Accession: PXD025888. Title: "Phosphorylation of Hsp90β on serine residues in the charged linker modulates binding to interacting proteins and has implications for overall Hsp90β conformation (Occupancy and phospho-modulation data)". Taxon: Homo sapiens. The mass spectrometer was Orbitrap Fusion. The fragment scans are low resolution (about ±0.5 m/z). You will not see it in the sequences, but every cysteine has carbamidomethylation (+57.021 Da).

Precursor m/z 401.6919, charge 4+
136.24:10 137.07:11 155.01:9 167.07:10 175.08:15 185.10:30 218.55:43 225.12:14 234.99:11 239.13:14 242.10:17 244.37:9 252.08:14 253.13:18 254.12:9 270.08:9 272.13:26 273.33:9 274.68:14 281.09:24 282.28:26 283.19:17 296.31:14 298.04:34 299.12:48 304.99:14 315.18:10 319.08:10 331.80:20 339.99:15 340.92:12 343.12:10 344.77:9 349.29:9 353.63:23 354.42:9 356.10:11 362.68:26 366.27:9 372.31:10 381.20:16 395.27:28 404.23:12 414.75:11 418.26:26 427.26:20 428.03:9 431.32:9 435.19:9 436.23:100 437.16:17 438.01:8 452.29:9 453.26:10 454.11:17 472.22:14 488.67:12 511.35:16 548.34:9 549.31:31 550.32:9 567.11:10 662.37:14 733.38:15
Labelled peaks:
m/z 185.10: y1
m/z 299.12: y2
m/z 436.23: y3
m/z 218.55: y3²⁺
m/z 549.31: y4
m/z 662.37: y5
m/z 733.38: y6
m/z 298.04: b2
m/z 319.08: b5²⁺
m/z 362.68: b6²⁺
m/z 167.07: y1-H2O
m/z 281.09: y2-H2O
m/z 270.08: a2
m/z 437.16: y3 isotope
m/z 550.32: y4 isotope
ID: CHTTHSM(+15.99)ALIHNR(+10.01)
ID confidence: 99%
Lower-ranked matches: -
Modifications: oxidation on M7 and a heavy SILAC label on R13
Formula: C58[13C]6H104N20[15N]4O20S2
Calculated mass: 1602.7383 Da
Matched intensity: 39%
Cleavages seen: 9 of 12
Taxon: Homo sapiens
Measured neutral mass: 1602.738 Da